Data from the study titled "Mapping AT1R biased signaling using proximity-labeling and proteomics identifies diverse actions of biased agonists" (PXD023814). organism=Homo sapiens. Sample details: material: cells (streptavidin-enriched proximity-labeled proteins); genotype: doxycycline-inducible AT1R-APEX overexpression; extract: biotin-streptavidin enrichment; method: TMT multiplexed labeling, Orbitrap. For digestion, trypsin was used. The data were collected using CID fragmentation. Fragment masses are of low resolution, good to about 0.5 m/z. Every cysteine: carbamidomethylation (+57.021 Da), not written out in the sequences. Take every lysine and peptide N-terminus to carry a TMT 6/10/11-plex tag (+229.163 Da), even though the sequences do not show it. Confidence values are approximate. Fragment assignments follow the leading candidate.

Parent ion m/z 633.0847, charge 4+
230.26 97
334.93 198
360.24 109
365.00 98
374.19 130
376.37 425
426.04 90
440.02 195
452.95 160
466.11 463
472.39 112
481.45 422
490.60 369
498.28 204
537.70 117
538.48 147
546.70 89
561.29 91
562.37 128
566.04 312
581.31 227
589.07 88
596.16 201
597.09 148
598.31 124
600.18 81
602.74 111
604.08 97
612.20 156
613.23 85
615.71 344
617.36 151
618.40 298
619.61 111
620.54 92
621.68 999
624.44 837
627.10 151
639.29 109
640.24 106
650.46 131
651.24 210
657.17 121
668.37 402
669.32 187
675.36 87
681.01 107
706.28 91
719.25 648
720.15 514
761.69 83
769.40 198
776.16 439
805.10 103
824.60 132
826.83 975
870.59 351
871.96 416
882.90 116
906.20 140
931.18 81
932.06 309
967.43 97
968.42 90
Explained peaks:
* 826.83 = y12++
* 719.25 = y5 or y10++
* 776.16 = y11++
* 376.37 = y1
* 668.37 = b4
* 490.60 = b7++ or y2
* 566.04 = y8++
* 618.40 = y4
* 581.31 = b3
* 334.93 = b4++
* 440.02 = b6++
* 669.32 = b4 isotope
* 627.10 = b9++
* 906.20 = b13++
* 824.60 = b12++
* 650.46 = b4-H2O
* 882.90 = y13++
* 472.39 = y2-H2O
* 639.29 = y9++
* 561.29 = y3
Possible identities: {"ITHSPLTICFPEYTGANK plus a sodium ion in place of a proton (+21.982 Da), site not determined": "90%"}
Neutral mass: 2528.310 Da